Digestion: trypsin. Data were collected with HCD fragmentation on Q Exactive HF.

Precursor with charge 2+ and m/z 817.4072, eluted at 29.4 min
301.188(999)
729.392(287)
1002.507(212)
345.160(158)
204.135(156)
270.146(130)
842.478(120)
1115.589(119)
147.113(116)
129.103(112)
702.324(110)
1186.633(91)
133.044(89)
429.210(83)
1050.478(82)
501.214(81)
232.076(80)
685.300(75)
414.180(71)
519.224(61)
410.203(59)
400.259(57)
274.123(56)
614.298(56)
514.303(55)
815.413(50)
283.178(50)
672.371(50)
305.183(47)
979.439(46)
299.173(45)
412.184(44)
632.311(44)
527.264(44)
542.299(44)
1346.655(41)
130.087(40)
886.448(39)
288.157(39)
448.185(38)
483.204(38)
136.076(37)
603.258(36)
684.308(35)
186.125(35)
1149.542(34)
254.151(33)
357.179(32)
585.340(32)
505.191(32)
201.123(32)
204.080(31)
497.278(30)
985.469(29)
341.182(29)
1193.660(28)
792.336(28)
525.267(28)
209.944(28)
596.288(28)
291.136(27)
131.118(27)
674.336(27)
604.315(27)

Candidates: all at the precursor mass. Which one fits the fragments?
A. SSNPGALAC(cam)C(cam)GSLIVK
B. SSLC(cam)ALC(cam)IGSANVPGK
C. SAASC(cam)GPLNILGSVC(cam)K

B fits best.

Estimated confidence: 0.99
Annotation: [(301.188, "y3"), (729.392, "y8"), (1002.507, "y10"), (345.160, "LC(cam)A internal"), (204.135, "y2"), (270.146, "b3-H2O"), (842.478, "y9"), (1115.589, "y11"), (147.113, "y1"), (129.103, "y1-H2O"), (1186.633, "y12"), (133.044, "C(cam) immonium"), (501.214, "b5-H2O"), (232.076, "C(cam)A internal"), (519.224, "b5"), (400.259, "y4"), (274.123, "LC(cam) internal"), (614.298, "b6-H2O"), (514.303, "y5"), (283.178, "y3-H2O"), (672.371, "y7"), (632.311, "b6"), (1346.655, "y13"), (130.087, "y1-NH3"), (288.157, "b3"), (448.185, "b4"), (186.125, "y2-H2O"), (254.151, "VPG internal"), (585.340, "y6"), (505.191, "C(cam)ALC(cam) internal"), (201.123, "SL internal"), (204.080, "C(cam)A-CO internal"), (497.278, "y5-NH3"), (985.469, "y10-NH3"), (792.336, "b7"), (604.315, "a6")]